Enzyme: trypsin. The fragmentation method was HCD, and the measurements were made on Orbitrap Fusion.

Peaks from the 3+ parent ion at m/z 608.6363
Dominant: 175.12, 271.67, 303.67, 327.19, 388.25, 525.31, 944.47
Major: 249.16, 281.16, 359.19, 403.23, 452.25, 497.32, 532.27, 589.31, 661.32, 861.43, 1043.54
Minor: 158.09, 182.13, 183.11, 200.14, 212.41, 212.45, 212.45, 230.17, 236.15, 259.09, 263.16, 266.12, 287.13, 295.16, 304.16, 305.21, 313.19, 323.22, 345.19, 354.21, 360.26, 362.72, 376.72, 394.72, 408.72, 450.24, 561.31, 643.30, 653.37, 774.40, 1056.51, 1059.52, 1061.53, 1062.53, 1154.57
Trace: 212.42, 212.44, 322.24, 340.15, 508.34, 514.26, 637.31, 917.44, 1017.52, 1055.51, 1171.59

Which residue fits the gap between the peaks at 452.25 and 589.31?
That is a gap of 137.06, so it matches histidine (H) (residue mass 137.06).

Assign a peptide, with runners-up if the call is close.
1. [TMTpro]-M[Oxidation]HQVM[Oxidation]SIEEVER - 99%

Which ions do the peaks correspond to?
158.09  y_1-NH3
175.12  y_1
287.13  y_2-NH3
295.16  b_2++
304.16  y_2
305.21  whole tag
359.19  b_3++
403.23  y_3
408.72  b_4++
452.25  b_1
514.26  y_4-H2O
525.31  b_2-CH4SO
532.27  y_4
561.31  a_2
589.31  b_2
643.30  y_5-H2O
653.37  b_3-CH4SO
661.32  y_5
774.40  y_6
861.43  y_7
944.47  y_8-CH4SO
1043.54  y_9-CH4SO
1171.59  y_10-CH4SO

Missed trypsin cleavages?
No, none.

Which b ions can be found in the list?
b1, b2, b3 and b4.

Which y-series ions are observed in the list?
y1, y2, y3, y4, y5, y6 and y7.

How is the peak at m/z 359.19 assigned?
m/z 359.19 is labelled b_3++, which refers to the first 3 residues (MHQ), charge 2+.